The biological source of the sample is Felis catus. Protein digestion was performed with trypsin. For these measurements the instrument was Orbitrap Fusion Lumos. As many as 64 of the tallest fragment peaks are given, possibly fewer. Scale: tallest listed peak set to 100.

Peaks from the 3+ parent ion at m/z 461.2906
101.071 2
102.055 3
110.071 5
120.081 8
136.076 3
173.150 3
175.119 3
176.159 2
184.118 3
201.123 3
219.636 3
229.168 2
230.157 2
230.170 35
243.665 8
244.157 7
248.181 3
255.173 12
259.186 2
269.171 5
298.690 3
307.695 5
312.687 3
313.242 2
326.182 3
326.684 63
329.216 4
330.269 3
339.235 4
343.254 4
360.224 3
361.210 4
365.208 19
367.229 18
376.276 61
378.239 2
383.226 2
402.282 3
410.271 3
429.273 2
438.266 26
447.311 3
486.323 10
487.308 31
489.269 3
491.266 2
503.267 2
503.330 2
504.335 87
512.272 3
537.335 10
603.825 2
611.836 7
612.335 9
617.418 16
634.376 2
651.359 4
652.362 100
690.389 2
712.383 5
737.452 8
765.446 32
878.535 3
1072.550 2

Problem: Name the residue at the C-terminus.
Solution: Lysine, K.

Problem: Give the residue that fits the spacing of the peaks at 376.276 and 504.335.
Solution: Observed difference: 128.059. Matching residue: glutamine (Q). Residue mass: 128.059.

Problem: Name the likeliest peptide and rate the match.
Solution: (+229.16)-HAVDLIQK(+229.16), probability 99%

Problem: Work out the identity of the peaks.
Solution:
652.362  b4
504.335  y2
326.684  b4^2
376.276  y1
230.170  whole tag
765.446  b5
487.308  y2-NH3
438.266  b2
367.229  b1
617.418  y3
537.335  b3
486.323  y2-H2O
737.452  a5
244.157  y2-NH3^2
269.171  b3^2
110.071  Imm-H
339.235  a1
410.271  a2
219.636  b2^2
184.118  b1^2
878.535  b6
383.226  b5^2
101.071  Imm-Q

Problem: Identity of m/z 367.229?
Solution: The identity of the m/z 367.229 peak is b1: the first residue (H), charge 1+.

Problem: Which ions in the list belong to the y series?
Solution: y1, y2 and y3.